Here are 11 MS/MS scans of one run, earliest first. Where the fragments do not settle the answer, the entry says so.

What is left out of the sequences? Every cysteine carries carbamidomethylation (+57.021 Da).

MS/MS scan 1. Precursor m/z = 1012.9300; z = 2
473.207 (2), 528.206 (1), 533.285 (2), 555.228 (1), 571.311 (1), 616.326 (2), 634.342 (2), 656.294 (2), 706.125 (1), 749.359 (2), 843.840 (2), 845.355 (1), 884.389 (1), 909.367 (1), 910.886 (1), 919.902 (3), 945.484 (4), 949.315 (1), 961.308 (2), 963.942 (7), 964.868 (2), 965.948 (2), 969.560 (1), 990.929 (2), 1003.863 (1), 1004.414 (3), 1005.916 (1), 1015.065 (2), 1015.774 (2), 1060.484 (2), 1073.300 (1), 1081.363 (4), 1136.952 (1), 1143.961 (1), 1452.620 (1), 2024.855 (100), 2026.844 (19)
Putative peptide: IPCDSPQS[Phospho]DPVDTPTSTK - likely or IPCDS[Phospho]PQSDPVDTPTSTK - unlikely
Fragment assignments, taking the likeliest candidate: [(533.285, "y5"), (634.342, "y6 +T"), (749.359, "y7 +D"), (945.484, "y9 +PV"), (1452.620, "y13"), (616.326, "y6-H2O"), (555.228, "b5-H2O"), (963.942, "prec-H3PO4²⁺"), (1004.414, "prec-NH3²⁺"), (2024.855, "prec")]

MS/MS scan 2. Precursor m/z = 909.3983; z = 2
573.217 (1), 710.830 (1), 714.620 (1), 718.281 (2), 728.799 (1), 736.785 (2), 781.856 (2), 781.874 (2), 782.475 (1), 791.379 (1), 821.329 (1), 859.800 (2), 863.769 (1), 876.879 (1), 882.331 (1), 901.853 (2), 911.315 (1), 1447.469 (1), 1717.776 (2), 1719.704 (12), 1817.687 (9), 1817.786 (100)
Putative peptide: [Gln->pyro-Glu]-QERY[Phospho]EIEETETVTK - possible
Fragment assignments: [(882.331, "b6"), (1817.786, "prec")]

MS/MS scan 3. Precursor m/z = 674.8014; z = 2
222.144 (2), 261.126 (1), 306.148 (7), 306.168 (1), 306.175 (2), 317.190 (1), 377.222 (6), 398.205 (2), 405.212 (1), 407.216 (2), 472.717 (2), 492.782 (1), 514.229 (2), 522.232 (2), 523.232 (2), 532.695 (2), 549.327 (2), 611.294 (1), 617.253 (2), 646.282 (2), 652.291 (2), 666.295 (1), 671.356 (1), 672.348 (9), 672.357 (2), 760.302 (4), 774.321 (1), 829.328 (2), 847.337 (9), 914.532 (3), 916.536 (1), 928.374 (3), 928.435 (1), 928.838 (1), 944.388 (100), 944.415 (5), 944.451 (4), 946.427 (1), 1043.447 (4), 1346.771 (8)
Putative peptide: TGFVPSNY[Phospho]VER - probable
Chemical formula: C57H86N15O21P
Order taken from the database: T1-F3, N7-R11
Fragment assignments: [(760.302, "y5"), (847.337, "y6 +S"), (944.388, "y7 +P"), (1043.447, "y8 +V"), (522.232, "y8²⁺"), (306.148, "b3 +TGF"), (405.212, "b4 +V"), (829.328, "y6-H2O"), (928.374, "b8-H2O"), (377.222, "a4"), (666.295, "prec-NH3²⁺"), (398.205, "VPSN internal")]

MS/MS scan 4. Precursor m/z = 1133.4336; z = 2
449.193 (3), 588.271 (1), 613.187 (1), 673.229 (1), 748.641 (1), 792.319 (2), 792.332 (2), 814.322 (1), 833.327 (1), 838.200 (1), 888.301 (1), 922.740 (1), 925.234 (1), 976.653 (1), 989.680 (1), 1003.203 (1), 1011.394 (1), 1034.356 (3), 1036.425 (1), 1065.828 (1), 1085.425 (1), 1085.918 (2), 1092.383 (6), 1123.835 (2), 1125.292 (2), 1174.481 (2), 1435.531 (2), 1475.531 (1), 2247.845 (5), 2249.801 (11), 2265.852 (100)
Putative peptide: EDEEESLNEVGY[Phospho]DDIGGCR - possible
Fragment assignments: [(449.193, "y4"), (792.332, "y7 +DDI"), (1092.383, "y9 +GY[Phospho]"), (1011.394, "y17²⁺"), (1174.481, "b10"), (2265.852, "prec")]

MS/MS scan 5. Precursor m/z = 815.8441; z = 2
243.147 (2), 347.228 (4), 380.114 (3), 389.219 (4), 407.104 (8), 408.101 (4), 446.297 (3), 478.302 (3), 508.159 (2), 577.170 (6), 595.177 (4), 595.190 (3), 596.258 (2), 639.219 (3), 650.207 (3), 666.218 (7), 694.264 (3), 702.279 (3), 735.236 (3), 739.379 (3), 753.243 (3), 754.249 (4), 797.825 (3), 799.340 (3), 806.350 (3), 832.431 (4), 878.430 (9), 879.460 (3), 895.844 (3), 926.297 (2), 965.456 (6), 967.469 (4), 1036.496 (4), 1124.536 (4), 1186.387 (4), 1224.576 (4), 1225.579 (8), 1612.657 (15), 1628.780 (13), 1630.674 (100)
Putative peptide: YY[Phospho]TSASGDEMVSLK - likely or Y[Phospho]YTSASGDEMVSLK - unlikely
Fragment assignments, taking the likeliest candidate: [(347.228, "y3 +SLK"), (446.297, "y4 +V"), (878.430, "y8"), (965.456, "y9 +S"), (1036.496, "y10 +A"), (1224.576, "y12 +TS"), (407.104, "b2 +YY[Phospho]"), (595.177, "b4 +TS"), (666.218, "b5 +A"), (753.243, "b6 +S"), (577.170, "b4-H2O"), (735.236, "b6-H2O"), (1630.674, "prec")]

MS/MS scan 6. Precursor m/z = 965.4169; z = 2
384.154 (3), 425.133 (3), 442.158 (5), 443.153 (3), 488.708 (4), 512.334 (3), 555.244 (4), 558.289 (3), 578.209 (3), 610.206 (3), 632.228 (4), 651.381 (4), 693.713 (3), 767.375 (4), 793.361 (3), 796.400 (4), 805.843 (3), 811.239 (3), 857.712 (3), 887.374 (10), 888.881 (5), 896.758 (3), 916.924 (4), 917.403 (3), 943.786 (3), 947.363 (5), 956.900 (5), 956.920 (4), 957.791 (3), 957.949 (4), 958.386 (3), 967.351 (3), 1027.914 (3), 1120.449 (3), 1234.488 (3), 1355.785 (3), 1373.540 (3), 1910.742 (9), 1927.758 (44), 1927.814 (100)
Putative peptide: VGYYVNNEYT[Phospho]ETELR - unlikely or VGYYVNNEY[Phospho]TETELR - unlikely or VGYYVNNEYTET[Phospho]ELR - unlikely
Fragment assignments, taking the likeliest candidate: [(1120.449, "y8"), (1234.488, "y9 +N"), (805.843, "y12²⁺ +YVN"), (887.374, "y13²⁺ +Y"), (793.361, "b7-NH3"), (956.900, "prec-NH3²⁺")]

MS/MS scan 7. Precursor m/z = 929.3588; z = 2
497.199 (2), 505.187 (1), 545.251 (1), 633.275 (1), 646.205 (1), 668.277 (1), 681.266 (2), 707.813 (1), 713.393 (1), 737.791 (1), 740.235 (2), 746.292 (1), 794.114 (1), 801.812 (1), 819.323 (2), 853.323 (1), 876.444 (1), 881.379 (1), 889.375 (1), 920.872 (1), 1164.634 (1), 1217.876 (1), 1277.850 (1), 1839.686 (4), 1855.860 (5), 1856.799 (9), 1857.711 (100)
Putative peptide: GYFEY[Phospho]IEENKY[Phospho]SR - possible or GYFEY[Phospho]IEENKYS[Phospho]R - unlikely
Fragment assignments, taking the likeliest candidate: [(505.187, "y3 +Y[Phospho]SR"), (633.275, "y4 +K"), (681.266, "y9²⁺"), (819.323, "y11²⁺ +FE"), (497.199, "b4"), (740.235, "b5 +Y[Phospho]"), (853.323, "b6 +I"), (668.277, "b10-H2O²⁺")]

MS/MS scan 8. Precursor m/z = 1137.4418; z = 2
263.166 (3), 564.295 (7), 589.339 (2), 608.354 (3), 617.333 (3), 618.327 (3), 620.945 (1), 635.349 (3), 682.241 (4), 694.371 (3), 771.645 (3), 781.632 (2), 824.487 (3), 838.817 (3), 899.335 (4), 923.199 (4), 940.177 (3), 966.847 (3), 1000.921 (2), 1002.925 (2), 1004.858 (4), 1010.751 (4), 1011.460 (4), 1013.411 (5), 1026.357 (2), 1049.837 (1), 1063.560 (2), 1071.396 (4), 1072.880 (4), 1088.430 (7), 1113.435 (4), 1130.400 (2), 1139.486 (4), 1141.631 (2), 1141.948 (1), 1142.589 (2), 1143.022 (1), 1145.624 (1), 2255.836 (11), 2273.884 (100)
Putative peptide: LSYLSAPGSEY[Phospho]SMYSTDS[Phospho]R - unlikely or LSYLSAPGSEY[Phospho]SMYS[Phospho]TDSR - unlikely or LSYLSAPGS[Phospho]EYSMYSTDS[Phospho]R - unlikely or LSYLSAPGS[Phospho]EYSMY[Phospho]STDSR - unlikely
Fragment assignments, taking the likeliest candidate: [(1026.357, "y8"), (564.295, "b5"), (635.349, "b6 +A"), (617.333, "b6-H2O"), (1088.430, "prec-H3PO4²⁺"), (2273.884, "prec")]

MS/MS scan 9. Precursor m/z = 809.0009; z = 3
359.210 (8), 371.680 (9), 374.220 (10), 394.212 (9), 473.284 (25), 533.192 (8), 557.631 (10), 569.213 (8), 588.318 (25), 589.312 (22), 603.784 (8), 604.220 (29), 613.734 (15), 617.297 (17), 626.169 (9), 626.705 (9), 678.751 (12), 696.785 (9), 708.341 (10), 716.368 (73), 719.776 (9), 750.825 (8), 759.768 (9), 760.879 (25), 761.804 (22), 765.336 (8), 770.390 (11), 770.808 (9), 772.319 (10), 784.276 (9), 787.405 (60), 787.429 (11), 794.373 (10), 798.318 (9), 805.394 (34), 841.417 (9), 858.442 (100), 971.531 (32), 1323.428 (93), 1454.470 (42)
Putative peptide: ADRDESS[Phospho]PY[Phospho]AAMLAAQDVAQR - possible or ADRDES[Phospho]S[Phospho]PYAAMLAAQDVAQR - unlikely or ADRDES[Phospho]SPY[Phospho]AAMLAAQDVAQR - unlikely
Fragment assignments, taking the likeliest candidate: [(374.220, "y3 +AQR"), (473.284, "y4 +V"), (588.318, "y5 +D"), (716.368, "y6 +Q"), (787.405, "y7 +A"), (394.212, "y7²⁺"), (858.442, "y8 +A"), (971.531, "y9 +L"), (626.705, "b10²⁺"), (1323.428, "b11 +A"), (1454.470, "b12 +M"), (784.276, "b13²⁺ +L"), (770.390, "y7-NH3"), (841.417, "y8-NH3"), (678.751, "b12-H3PO4²⁺"), (770.808, "b14-H3PO4²⁺")]

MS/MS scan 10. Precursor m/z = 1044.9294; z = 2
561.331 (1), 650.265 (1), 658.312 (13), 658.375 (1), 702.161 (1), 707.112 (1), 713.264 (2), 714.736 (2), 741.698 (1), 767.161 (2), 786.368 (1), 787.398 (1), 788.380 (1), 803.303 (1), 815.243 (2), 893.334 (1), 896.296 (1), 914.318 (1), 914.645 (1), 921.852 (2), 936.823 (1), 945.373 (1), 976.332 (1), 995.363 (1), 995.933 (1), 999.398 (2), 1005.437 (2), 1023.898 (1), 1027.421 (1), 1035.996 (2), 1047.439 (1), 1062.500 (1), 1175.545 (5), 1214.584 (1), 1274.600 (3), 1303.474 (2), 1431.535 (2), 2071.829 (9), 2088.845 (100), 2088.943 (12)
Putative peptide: SLGY[Phospho]AY[Phospho]VNFQQPADAER - likely or S[Phospho]LGYAY[Phospho]VNFQQPADAER - unlikely
Fragment assignments, taking the likeliest candidate: [(658.312, "y6"), (786.368, "y7 +Q"), (1175.545, "y10 +NFQ"), (1274.600, "y11 +V"), (815.243, "b6"), (914.318, "b7 +V"), (1303.474, "b10 +NFQ"), (1431.535, "b11 +Q"), (896.296, "b7-H2O"), (995.933, "prec-H3PO4²⁺"), (2088.845, "prec")]

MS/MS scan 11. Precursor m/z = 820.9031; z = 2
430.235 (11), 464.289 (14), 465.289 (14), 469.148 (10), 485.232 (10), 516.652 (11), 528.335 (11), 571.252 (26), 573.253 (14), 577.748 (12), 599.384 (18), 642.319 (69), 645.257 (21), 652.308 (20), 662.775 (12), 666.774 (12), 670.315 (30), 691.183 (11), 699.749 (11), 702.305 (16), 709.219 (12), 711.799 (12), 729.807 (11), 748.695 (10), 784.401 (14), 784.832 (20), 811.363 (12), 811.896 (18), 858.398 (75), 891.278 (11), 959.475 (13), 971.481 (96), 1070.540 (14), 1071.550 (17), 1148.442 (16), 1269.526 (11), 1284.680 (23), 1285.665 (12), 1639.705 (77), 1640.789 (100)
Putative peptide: LY[Phospho]TLVLTDPDAPSR - probable
Chemical formula: C70H114N17O26P
Order taken from the database: L1-Y2, T3-L4, T7-D8, P9-D10, A11-R14
Fragment assignments: [(430.235, "y4"), (642.319, "y6 +PD"), (858.398, "y8 +TD"), (971.481, "y9 +L"), (1070.540, "y10 +V"), (1284.680, "y12 +TL"), (571.252, "b4"), (670.315, "b5 +V"), (652.308, "b5-H2O"), (811.896, "prec-H2O²⁺"), (1640.789, "prec"), (1071.550, "y10 13C")]

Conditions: Species sampled: Homo sapiens. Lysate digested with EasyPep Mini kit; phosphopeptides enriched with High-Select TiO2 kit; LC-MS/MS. The peptides result from digestion with trypsin.